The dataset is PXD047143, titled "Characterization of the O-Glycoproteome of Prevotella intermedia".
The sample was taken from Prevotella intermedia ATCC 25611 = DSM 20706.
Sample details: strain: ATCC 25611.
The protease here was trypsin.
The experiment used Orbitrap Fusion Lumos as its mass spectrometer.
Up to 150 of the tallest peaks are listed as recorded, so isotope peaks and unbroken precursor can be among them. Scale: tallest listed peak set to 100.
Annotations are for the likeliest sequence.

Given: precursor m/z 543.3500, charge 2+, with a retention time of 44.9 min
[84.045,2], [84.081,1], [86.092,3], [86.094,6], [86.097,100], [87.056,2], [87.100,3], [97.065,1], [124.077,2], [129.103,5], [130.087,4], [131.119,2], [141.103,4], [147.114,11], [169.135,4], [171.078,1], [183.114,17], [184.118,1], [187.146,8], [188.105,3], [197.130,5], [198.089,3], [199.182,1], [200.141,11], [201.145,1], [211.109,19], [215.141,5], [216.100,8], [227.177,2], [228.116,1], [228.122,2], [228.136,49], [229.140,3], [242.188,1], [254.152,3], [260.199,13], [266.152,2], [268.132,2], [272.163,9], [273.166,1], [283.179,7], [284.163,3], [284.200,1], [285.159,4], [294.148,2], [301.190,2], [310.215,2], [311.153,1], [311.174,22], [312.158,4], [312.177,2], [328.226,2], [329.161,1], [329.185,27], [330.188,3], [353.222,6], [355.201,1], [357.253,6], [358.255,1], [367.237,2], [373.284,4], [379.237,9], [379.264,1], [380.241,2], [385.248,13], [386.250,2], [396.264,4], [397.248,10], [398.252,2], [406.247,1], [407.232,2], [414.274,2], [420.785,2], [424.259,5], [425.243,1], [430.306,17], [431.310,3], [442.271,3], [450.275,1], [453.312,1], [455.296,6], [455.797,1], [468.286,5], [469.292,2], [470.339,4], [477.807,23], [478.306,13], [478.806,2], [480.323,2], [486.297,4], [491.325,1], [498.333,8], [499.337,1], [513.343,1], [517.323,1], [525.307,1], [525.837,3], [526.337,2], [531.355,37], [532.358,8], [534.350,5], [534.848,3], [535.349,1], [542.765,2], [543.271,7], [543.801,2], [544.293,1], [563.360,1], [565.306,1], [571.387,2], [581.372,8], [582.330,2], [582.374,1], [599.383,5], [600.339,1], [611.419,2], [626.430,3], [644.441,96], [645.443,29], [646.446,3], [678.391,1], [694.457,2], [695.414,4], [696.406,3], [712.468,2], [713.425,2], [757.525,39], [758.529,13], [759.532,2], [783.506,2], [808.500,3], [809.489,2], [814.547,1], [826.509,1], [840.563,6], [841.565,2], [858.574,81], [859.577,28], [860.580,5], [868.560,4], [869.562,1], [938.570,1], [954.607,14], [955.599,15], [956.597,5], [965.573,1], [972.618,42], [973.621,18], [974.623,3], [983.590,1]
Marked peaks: 147.11 [y1+ +K], 260.20 [y2+ +L], 373.28 [y3+ +L], 430.31 [y4+ +G], 531.36 [y5+ +T], 644.44 [y6+ +L], 757.53 [y7+ +I], 379.26 [y7++], 858.57 [y8+ +T], 972.62 [y9+ +N], 228.14 [b2+ +IN], 329.19 [b3+ +T], 442.27 [b4+ +I], 713.43 [b7+ +LTG], 826.51 [b8+ +L], 129.10 [y1-H2O+], 130.09 [y1-NH3+], 242.19 [y2-H2O+], 513.34 [y5-H2O+], 626.43 [y6-H2O+], 840.56 [y8-H2O+], 420.79 [y8-H2O++], 954.61 [y9-H2O+], 955.60 [y9-NH3+], 477.81 [y9-H2O++], 211.11 [b2-NH3+], 311.17 [b3-H2O+], 312.16 [b3-NH3+], 424.26 [b4-H2O+], 425.24 [b4-NH3+], 695.41 [b7-H2O+], 696.41 [b7-NH3+], 808.50 [b8-H2O+], 809.49 [b8-NH3+], 200.14 [a2+], 301.19 [a3+], 414.27 [a4+], 534.35 [p-H2O++], 187.15 [int TI-CO], 188.11 [int NT-CO], 197.13 [int TI-H2O], 198.09 [int NT-H2O], 199.18 [int IL-CO], 215.14 [int TI], 216.10 [int NT], 227.18 [int IL], 254.15 [int LTG-H2O], 272.16 [int LTG], 284.20 [int GLL], 310.22 [int TIL-H2O], 328.23 [int TIL], 385.25 [int ILTG], 84.08 [Imm-K-NH3], 86.10 [Imm-L/I], 87.06 [Imm-N], 87.10 [Imm-L/I isotope], 201.15 [a2+ isotope], 229.14 [b2+ isotope], 273.17 [int LTG isotope], 312.18 [b3-H2O+ isotope], 330.19 [b3+ isotope], 386.25 [int ILTG isotope], 431.31 [y4+ isotope], 478.31 [y9-H2O++ isotope], 478.81 [y9-H2O++ 2nd isotope], 532.36 [y5+ isotope], 534.85 [p-H2O++ isotope], 535.35 [p-H2O++ 2nd isotope], 645.44 [y6+ isotope], 646.45 [y6+ 2nd isotope], 758.53 [y7+ isotope], 759.53 [y7+ 2nd isotope], 841.57 [y8-H2O+ isotope], 859.58 [y8+ isotope], 860.58 [y8+ 2nd isotope], 956.60 [y9-NH3+ isotope], 973.62 [y9+ isotope], 974.62 [y9+ 2nd isotope]
Best candidate: INTILTGLLK
How sure: almost certain, 99%
Precursor error: -0.1 ppm
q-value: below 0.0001